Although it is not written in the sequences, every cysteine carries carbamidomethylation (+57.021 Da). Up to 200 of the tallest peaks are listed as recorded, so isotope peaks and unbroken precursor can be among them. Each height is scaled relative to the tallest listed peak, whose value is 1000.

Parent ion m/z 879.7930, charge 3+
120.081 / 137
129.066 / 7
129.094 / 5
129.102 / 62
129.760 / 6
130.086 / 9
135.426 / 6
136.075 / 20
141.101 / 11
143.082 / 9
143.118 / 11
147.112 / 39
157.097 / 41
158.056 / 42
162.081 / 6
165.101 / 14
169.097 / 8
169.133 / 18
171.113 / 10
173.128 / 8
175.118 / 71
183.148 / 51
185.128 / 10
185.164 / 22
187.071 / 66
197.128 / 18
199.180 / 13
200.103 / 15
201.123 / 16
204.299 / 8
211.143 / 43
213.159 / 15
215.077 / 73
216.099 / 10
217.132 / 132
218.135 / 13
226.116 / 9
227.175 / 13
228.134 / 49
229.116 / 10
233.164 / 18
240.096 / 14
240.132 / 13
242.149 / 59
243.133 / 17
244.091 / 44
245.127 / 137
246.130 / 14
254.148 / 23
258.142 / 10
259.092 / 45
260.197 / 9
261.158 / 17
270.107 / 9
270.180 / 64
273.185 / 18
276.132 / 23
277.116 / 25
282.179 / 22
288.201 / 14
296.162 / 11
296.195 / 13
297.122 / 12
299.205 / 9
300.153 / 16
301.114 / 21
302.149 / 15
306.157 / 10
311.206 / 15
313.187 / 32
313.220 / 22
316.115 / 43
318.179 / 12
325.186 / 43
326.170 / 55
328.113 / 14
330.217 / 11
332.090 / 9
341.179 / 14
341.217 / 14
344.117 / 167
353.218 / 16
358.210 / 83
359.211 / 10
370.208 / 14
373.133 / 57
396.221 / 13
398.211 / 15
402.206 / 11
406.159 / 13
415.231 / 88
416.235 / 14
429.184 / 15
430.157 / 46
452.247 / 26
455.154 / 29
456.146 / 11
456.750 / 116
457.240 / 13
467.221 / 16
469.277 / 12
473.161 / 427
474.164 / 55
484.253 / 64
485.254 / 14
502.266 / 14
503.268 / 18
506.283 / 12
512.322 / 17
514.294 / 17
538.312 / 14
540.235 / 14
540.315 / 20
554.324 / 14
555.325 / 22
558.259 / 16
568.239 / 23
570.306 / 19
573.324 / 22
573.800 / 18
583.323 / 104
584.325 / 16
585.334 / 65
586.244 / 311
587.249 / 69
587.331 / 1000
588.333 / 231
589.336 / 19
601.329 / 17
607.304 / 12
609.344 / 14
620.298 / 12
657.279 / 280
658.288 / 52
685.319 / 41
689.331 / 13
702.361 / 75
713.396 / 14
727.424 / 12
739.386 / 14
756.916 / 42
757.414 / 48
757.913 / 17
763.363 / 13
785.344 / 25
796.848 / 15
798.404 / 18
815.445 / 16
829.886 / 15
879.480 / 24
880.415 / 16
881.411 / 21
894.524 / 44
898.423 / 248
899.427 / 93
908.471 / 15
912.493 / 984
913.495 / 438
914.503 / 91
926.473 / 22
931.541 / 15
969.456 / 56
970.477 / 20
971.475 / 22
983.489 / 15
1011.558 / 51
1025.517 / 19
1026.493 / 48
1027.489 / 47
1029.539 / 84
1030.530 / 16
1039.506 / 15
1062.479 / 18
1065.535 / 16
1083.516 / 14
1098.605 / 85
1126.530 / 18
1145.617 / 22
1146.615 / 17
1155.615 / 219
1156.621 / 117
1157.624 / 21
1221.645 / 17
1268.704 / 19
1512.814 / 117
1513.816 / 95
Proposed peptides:
1) [+43.0058]-GGGEELAQLAGVPFLGSVPLDPALMR	very strong
Mods: carbamylation on the N-terminus
Formula: C117H189N31O36S
Theoretical neutral mass: 2636.3632 Da
Mass error: -2.3 ppm
Share of listed intensity explained: 81%
Protein match: Cytosolic Fe-S cluster assembly factor NUBP2 (NUBP2, Q9Y5Y2)
Taxon: Homo sapiens
Measured neutral mass: 2636.357 Da
Ion assignments: y5 (587.331) | y8 (912.493) | y8 13C (913.495) | b5 (473.161) | b6 (586.244) | b7 (657.279) | b9 (898.423) | y5 13C (588.333) | y11 (1155.615) | b4 (344.117) | immonium F (120.081) | internal-PF (245.127) | internal-PF-CO (217.132) | y11 13C (1156.621) | y14 (1512.814) | y8++ (456.750) | y14 13C (1513.816) | b9 13C (899.427) | y8 13C2 (914.503) | internal-PFLG (415.231) | y10 (1098.605) | internal-PFL (358.210) | y6 (702.361) | b3 (215.077) | y1 (175.118) | b6 13C (587.249) | internal-GE (187.071) | internal-GV-CO (129.102) | internal-QL (242.149) | internal-GGEE (373.133) | b10 (969.456) | internal-PLD (326.170) | b5 13C (474.164) | b7 13C (658.288) | y9 (1011.558) | internal-PL-CO (183.148) | internal-AGV (228.134) | y14++ 13C (757.414) | b11 (1026.493) | b11 13C (1027.489) | internal-EE (259.092) | internal-GGE (244.091) | internal-AGVP (325.186) | internal-GEE (316.115) | internal-PL (211.143) | b2 (158.056) | y14++ (756.916) | y6-NH3 (685.319) | internal-GV (157.097) | internal-LAQ (313.187) | b5-H2O (455.154) | b8 (785.344) | b6-H2O (568.239) | internal-GVP (254.148) | internal-PAL (282.179) | b9-NH3 (881.411) | y11 13C2 (1157.624) | y5 13C2 (589.336) | y5-NH3 (570.306) | y12 (1268.704) | y7-NH3 (798.404) | internal-FL-CO (233.164) | internal-VP (197.128) | internal-VP-CO (169.133) | y14++ 13C2 (757.913) | internal-FL (261.158) | internal-EL (243.133) | internal-PFLGSV (601.329) | y7 (815.445) | internal-LD-CO (201.123) | internal-AQ (200.103) | internal-LAGV (341.217) | internal-PFLGS (502.266) | internal-GSVP (341.179) | internal-PF 13C (246.130) | internal-PFLG 13C (416.235) | internal-QLAG (370.208) | internal-LGS-H2O (240.132) | internal-PF-CO 13C (218.135) | internal-FLG (318.179) | y9++ (506.283) | internal-LG-CO (143.118) | internal-PA-CO (141.101) | internal-PFL 13C (359.211) | internal-LGS (258.142) | y2 (306.157) | internal-LD (229.116) | internal-LG (171.113) | internal-LA (185.128) | internal-PA (169.097) | internal-AG (129.066)

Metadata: In terms of species, the sample is from Homo sapiens. Proteolysis: trypsin. The method of fragmentation was HCD.